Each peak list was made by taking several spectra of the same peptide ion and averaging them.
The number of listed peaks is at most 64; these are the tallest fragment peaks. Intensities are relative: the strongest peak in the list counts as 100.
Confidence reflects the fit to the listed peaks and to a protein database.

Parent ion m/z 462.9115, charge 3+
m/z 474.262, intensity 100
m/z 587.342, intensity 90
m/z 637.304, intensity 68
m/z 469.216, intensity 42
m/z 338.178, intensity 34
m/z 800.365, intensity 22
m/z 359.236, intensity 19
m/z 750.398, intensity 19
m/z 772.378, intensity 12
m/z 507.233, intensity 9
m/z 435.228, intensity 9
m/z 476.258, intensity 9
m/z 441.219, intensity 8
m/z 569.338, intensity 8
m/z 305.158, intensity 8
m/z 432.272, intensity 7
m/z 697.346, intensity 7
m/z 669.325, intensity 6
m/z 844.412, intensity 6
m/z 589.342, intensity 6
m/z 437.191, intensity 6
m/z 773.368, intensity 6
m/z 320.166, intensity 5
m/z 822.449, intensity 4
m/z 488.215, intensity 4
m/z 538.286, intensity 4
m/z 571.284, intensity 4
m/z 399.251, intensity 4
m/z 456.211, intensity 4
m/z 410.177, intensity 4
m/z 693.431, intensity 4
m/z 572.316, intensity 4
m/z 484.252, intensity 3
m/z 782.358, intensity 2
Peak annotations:
y(3) 359.236
y(4) 474.262
y(5) 587.342
y(6) 750.398
b(3) 338.178
b(4) 469.216
b(6) 637.304
b(7) 800.365
y(5)-H2O 569.338
b(3)-H2O 320.166
b(7)-H2O 782.358
a(4) 441.219
a(7) 772.378
internal HMPA 437.191
a(7) iso1 773.368
Ranked matches: {"SIHMPAYLDALR": "almost certain"}
Monoisotopic mass: 1385.7126 Da
Backbone bonds with an ion: 6 of 11
Order taken from the database: S1-H3, P5-A6, A10-R12

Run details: Organism of origin: Zea mays. Fragment ions were generated by CID.